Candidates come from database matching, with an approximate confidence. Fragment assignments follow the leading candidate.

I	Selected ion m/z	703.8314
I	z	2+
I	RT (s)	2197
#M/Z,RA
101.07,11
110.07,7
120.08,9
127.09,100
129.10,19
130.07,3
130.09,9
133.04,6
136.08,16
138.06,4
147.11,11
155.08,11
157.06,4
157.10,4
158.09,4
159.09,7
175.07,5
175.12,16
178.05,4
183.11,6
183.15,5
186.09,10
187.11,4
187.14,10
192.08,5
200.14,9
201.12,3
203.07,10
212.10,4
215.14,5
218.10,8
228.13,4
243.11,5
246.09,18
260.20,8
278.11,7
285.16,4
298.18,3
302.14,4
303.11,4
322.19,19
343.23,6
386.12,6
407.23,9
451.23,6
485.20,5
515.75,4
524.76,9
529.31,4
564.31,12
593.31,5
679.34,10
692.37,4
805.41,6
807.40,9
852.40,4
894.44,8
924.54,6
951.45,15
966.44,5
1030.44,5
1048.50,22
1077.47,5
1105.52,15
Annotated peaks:
  101.07 imm(Q)
  120.08 imm(F)
  158.09 y1-NH3
  175.07 a2
  175.12 y1
  203.07 b2
  212.10 GPG internal
  302.14 b3
  322.19 y2
  451.23 y3
  485.20 PGSQD internal
  515.75 y9-H2O++
  524.76 y9++
  564.31 y4
  679.34 y5
  807.40 y6
  894.44 y7
  951.45 y8
  1048.50 y9
  1105.52 y10
Proposed sequence: SDVGPGSQDLEFR (secure, 99%)
PTMs: none
Calculated monoisotopic mass: 1405.6474 Da
Intensity explained: 33%
Backbone bonds with an ion: 11 of 12
Precursor neutral mass: 1405.648 Da
Residues whose order the peaks leave open: S1-D2

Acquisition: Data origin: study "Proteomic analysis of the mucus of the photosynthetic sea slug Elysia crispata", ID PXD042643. The sample analysed here came from Elysia crispata. The sample: material: mucus; time: adult. Proteolysis was carried out with trypsin. Tandem mass spectra were obtained on Q Exactive by means of HCD fragmentation.